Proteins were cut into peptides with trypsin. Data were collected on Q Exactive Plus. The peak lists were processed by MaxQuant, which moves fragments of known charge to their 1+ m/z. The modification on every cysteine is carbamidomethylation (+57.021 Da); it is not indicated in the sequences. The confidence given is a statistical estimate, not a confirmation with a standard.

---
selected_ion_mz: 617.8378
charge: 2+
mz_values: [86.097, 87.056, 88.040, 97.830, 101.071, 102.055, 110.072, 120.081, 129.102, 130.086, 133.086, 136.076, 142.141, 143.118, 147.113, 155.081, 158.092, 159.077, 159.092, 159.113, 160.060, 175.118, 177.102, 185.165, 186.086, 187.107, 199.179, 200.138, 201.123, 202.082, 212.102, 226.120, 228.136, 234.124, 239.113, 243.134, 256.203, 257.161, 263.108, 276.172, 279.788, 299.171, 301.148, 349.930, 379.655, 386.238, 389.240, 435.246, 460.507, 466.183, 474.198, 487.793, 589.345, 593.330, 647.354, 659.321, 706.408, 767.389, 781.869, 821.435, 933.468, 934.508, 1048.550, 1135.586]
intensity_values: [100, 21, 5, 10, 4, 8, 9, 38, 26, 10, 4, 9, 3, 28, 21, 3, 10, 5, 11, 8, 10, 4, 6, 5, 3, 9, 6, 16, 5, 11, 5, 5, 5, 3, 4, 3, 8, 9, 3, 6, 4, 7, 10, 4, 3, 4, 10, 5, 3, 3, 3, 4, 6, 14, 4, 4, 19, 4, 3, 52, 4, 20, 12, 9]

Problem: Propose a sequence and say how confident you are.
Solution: VSNIDLGFLEK, 99%

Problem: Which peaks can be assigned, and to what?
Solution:
86.10  L/I immonium
87.06  N immonium
88.04  D immonium
102.06  E immonium
120.08  F immonium
129.10  y1-18
130.09  y1-17
147.11  y1
159.11  a2
187.11  b2
202.08  SN internal
243.13  LE internal
301.15  b3
389.24  y3
593.33  y5
706.41  y6
821.44  y7
934.51  y8
1048.55  y9
1135.59  y10

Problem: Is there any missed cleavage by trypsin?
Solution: None present.

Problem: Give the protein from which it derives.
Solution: Candidate alpha-glucosidase Glycoside hydrolase family 97 (Fjoh_4429, A5FBI0), residues 636 to 646.

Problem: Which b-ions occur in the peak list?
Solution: b2 and b3.